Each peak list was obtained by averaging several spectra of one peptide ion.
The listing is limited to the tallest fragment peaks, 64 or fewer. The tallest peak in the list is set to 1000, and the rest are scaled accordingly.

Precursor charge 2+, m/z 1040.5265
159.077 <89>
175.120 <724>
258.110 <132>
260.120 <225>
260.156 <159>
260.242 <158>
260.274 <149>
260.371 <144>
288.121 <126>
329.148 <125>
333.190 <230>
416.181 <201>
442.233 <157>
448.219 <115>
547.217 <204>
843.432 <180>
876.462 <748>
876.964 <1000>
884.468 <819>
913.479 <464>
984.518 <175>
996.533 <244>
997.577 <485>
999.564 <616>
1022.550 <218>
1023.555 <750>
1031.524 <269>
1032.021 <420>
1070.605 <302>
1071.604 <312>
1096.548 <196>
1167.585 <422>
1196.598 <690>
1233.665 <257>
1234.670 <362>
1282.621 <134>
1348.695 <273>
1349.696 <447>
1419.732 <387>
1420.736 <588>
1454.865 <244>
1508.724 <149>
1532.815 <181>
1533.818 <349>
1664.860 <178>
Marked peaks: [(175.120, "y1"), (258.110, "int. AAD"), (329.148, "b4"), (442.233, "b5"), (876.462, "y15 2+"), (876.964, "y15 2+ M+1"), (884.468, "y7"), (913.479, "b9"), (984.518, "b10"), (1031.524, "precursor-H2O 2+"), (1032.021, "precursor-NH3 2+"), (1096.548, "y9"), (1167.585, "y10"), (1196.598, "b12"), (1282.621, "y11"), (1508.724, "y13-NH3")]
Top hit: AAADLISRDAPDYQYLAAR [90%]
Formula: C91H142N26O30 | Share of listed intensity explained: 45% | Source protein: Ribonucleoside-diphosphate reductase 1 subunit alpha (nrdA, P00452) | Taxon: Escherichia coli

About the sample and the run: The sample was obtained from Escherichia coli. The fragments were produced by HCD.